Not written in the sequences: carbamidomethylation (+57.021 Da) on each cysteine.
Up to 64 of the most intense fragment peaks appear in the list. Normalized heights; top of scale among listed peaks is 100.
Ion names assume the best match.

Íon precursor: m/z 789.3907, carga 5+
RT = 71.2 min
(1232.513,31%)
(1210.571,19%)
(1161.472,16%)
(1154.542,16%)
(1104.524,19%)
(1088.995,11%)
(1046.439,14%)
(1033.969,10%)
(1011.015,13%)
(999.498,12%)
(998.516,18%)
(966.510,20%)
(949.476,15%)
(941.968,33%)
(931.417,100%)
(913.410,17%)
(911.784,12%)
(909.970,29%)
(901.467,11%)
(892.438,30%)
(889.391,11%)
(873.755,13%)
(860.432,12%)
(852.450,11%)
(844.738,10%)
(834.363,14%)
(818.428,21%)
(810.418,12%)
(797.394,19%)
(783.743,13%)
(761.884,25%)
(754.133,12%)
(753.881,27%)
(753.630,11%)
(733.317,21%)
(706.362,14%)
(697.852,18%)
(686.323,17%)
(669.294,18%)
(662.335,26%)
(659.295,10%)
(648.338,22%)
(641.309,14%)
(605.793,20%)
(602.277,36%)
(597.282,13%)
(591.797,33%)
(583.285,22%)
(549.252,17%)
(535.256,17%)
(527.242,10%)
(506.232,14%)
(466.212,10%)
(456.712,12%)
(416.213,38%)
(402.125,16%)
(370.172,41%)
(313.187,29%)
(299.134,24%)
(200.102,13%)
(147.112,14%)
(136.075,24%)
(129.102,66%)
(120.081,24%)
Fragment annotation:
129.10 → y1-H2O
136.08 → Imm-Y
147.11 → y1
200.10 → int(AQ)
313.19 → int(LAQ)
416.21 → y4
456.71 → b7++
466.21 → y9++
506.23 → b4
527.24 → y5-H2O
549.25 → b9++
597.28 → b10-NH3++
602.28 → y6
605.79 → b10++
662.34 → b11++
669.29 → b5
697.85 → b12++
733.32 → y7
761.88 → b13++
797.39 → b6
818.43 → b14++
834.36 → y8
873.76 → y24+++
913.41 → y9-H2O
931.42 → y9
1046.44 → y10
1089.00 → y20-NH3++
1161.47 → y11
1210.57 → b10
1232.51 → y12
Peptide candidates:
1. YRGEYKDNALLAQLIQDKLDAYKADDPTMGEGPDK isolated at M+1, 90%
Modifications: none
Formula: C172H269N45O59S
Explained intensity: 53%
Bond coverage: 19 of 34
Observed mass: 3941.917 Da (M+1 peak)
Order not shown by the fragments: Y1-E4, N8-A9, I15-K23, G30-E31, G32-D34

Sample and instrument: Origin (species): Homo sapiens. The sample: clinical group: histologically normal; time: adult; material: frontal cortex; extract: basic reversed-phase peptide fractionation; method: basic reversed-phase fractionation, LTQ Orbitrap Elite; fraction: 03. Peptides were generated by digestion with trypsin. The spectra were recorded with HCD fragmentation.